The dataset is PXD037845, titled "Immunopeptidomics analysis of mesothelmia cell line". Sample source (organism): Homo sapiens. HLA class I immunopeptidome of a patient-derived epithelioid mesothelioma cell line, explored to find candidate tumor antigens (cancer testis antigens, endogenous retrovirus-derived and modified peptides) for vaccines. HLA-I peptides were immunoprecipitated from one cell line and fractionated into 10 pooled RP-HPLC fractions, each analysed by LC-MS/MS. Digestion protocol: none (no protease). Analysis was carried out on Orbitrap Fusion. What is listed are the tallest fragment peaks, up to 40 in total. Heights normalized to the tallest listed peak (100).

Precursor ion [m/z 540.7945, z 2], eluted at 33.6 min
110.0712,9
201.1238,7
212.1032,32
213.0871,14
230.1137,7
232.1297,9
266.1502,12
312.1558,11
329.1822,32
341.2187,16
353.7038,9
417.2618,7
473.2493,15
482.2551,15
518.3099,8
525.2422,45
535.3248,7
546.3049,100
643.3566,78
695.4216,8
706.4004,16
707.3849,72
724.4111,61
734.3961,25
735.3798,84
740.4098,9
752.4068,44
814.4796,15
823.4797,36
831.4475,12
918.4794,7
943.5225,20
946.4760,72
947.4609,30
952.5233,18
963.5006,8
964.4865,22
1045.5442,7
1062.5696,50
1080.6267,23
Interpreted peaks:
- 735.3798: b(6)-NH3
- 946.4760: b(8)-NH3
- 724.4111: a(6)
- 525.2422: b(4)-NH3
- 752.4068: b(6)
- 823.4797: y(7)
- 329.1822: y(3)
- 212.1032: internal PN
- 734.3961: b(6)-H2O
- 952.5233: y(8)
- 482.2551: b(8)++
- 473.2493: b(8)-H2O++
- 831.4475: b(7)-H2O
- 312.1558: y(3)-NH3
- 232.1297: y(2)
- 963.5006: b(8)
- 695.4216: y(6)
- 230.1137: a(2)
Match: QEQRPLPNV (confidence 99%)
Molecular formula: C46H77N15O15
Calculated monoisotopic mass: 1079.5724 Da
Error: +1.9 ppm
Matched intensity: 50%
Bonds covered: 6 of 8
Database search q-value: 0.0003
Order not fixed by the main ion series: R4-L6
Probably co-isolated: RIFEPPPPK (2+, m/z 540.81): y(3) 341.2187, b(3) 417.2618, y(5) 535.3248, b(4) 546.3049, b(5) 643.3566, b(6) 740.4098